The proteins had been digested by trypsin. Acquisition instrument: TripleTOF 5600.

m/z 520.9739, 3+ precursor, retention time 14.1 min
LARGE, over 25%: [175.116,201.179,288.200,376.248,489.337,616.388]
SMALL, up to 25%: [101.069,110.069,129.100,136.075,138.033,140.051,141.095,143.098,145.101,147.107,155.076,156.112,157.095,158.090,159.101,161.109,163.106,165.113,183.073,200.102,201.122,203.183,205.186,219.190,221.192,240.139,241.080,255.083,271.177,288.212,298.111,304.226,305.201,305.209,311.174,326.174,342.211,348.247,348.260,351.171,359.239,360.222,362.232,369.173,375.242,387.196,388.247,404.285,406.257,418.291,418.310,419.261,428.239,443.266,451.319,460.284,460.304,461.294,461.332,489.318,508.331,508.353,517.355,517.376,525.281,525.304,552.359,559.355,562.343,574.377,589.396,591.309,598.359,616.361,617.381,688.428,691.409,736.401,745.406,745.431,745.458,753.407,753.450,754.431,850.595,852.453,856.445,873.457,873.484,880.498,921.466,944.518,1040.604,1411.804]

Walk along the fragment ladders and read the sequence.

The 3+ precursor ion, m/z 520.9739, has neutral mass 1559.900 Da.

y ions: C-terminus first, starting mass water plus a proton (19.018):
y1 175.116: +156.098 = R
y2 288.200: +113.084 = L/I
y3 359.239: +71.039 = A
y4 460.284: +101.045 = T
y5 559.355: +99.071 = V
y6 616.388: +57.033 = G
y7 745.431: +129.043 = E
y8 873.484: +128.053 = Q
y9 944.518: +71.034 = A
Final y -> MH+: 616.39 = a mass that would fit R + R, after taking off the terminal +304.21

The b ladder begins at 1.007 (a proton) and is read from the N-terminus:
b1 376.248: +375.241 = A with the terminal +304.21
b2 489.337: +113.089 = L/I
b3 617.381: +128.044 = Q
b4 688.428: +71.047 = A

The spectrum matches (+304.21)-AIQAQEGVTALR, whose calculated mass is 1559.894 Da. Note that the steps do not separate L from I.

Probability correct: 99%
Assigned peaks: 175.116 (y1), 288.200 (y2), 359.239 (y3), 460.284 (y4), 559.355 (y5), 616.388 (y6), 745.431 (y7), 873.484 (y8), 944.518 (y9), 376.248 (b1), 489.337 (b2), 617.381 (b3), 688.428 (b4), 158.090 (y1-NH3), 271.177 (y2-NH3), 342.211 (y3-NH3), 443.266 (y4-NH3), 598.359 (y6-H2O), 856.445 (y8-NH3), 428.239 (y8-H2O++), 348.260 (a1), 461.332 (a2), 589.396 (a3), 129.100 (internal GV-CO), 157.095 (internal GV), 200.102 (internal QA), 201.122 (internal VT), 101.069 (immonium Q), 305.209 (cleaved tag)